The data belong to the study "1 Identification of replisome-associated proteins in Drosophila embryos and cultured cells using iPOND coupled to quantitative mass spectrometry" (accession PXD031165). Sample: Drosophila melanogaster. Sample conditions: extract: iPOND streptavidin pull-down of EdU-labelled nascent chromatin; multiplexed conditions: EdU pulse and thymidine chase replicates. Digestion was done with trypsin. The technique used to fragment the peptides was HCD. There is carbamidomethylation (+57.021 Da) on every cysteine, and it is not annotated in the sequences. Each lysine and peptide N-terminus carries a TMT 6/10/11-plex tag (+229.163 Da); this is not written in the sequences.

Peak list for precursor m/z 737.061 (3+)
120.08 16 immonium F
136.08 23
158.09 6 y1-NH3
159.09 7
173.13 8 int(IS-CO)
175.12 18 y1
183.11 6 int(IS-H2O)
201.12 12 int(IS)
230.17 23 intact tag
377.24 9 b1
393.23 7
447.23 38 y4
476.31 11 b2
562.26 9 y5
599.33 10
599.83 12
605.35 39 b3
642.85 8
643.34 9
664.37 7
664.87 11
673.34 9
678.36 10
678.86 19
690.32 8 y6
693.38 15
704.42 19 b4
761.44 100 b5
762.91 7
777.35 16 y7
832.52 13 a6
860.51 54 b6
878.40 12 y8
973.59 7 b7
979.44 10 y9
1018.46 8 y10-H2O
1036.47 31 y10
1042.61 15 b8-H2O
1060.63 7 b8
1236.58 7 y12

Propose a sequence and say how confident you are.
FVEVGVISLGTTSQDGSQR
How sure: confident
Runners-up: -

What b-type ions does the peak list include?
b1, b2, b3, b4, b5, b6, b7 and b8.

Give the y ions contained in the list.
y1, y4, y5, y6, y7, y8, y9, y10 and y12.